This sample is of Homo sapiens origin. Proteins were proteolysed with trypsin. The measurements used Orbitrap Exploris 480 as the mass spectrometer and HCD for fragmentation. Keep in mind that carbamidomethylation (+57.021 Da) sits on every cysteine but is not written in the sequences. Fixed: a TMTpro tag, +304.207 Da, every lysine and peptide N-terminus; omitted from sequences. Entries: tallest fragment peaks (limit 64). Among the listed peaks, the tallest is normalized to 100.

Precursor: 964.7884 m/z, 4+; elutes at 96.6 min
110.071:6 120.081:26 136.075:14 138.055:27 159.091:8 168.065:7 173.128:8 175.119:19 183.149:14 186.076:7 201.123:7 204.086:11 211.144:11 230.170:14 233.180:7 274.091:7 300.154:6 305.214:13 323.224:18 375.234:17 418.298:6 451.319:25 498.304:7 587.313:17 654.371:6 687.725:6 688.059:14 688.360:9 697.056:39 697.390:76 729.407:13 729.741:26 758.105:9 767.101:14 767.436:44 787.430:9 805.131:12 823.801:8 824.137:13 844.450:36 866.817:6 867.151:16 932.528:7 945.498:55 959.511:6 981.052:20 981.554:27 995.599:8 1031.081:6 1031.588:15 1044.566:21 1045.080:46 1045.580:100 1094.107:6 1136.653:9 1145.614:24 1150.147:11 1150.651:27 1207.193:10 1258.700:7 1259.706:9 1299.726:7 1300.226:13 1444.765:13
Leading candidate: KEEPPRPEFLEQPLLGELTVTGVTPDSLR
Reliability: confident
Modified residues: only the fixed ones
Chemical formula: C161[13C]14H285N39[15N]4O53
Error: -0.9 ppm
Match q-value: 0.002
Organism: Homo sapiens
Precursor neutral mass: 3855.124 Da
Assignments: 120.081 immonium F | 175.119 y1 | 300.154 internal LGE | 305.214 cleaved tag | 375.234 y3 | 498.304 b3(2+) | 587.313 y5 | 654.371 b11(3+) | 688.360 y6 | 697.056 b12(3+) | 697.390 b12(3+) M+1 | 729.407 b13(3+) | 729.741 b13(3+) M+1 | 767.101 b14(3+) | 787.430 y7 | 823.801 b16(3+) | 824.137 b16(3+) M+1 | 844.450 y8 | 866.817 b17(3+) | 867.151 b17(3+) M+1 | 945.498 y9 | 981.052 b11(2+) | 981.554 b11(2+) M+1 | 995.599 b3 | 1044.566 y10 | 1045.080 b12(2+) | 1045.580 b12(2+) M+1 | 1145.614 y11 | 1150.147 b14(2+) | 1150.651 b14(2+) M+1 | 1258.700 y12 | 1259.706 y12 M+1 | 1299.726 b17(2+) | 1300.226 b17(2+) M+1 | 1444.765 y14